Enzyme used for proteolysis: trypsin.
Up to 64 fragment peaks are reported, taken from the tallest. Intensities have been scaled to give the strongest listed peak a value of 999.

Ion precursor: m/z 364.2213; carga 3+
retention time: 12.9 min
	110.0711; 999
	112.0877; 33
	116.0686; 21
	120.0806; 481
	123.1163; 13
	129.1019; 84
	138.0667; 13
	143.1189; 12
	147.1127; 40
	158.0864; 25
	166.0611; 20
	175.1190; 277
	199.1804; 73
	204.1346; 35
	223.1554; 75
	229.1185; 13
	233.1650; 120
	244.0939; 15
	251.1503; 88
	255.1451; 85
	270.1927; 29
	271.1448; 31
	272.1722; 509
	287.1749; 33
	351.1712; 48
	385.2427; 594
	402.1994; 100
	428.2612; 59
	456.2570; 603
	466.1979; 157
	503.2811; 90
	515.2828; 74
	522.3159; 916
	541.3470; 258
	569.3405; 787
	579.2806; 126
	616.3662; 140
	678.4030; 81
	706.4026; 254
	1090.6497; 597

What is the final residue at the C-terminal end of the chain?
Arginine, written R.

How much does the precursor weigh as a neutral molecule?
(m/z − 1.00728) × 3 = 1089.642 Da.

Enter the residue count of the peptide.
Residue count: 9.

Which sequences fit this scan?
RIDALHLPR - 99%

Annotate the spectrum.
immonium H (110.0711); immonium R-NH3 (112.0877); y1 (175.1190); int. LH-CO (223.1554); int. ID (229.1185); int. LH (251.1503); y2-NH3 (255.1451); b2 (270.1927); y2 (272.1722); a4 (428.2612); b4 (456.2570); y4 (522.3159); a5 (541.3470); b5 (569.3405); a6 (678.4030); b6 (706.4026); parent (1090.6497)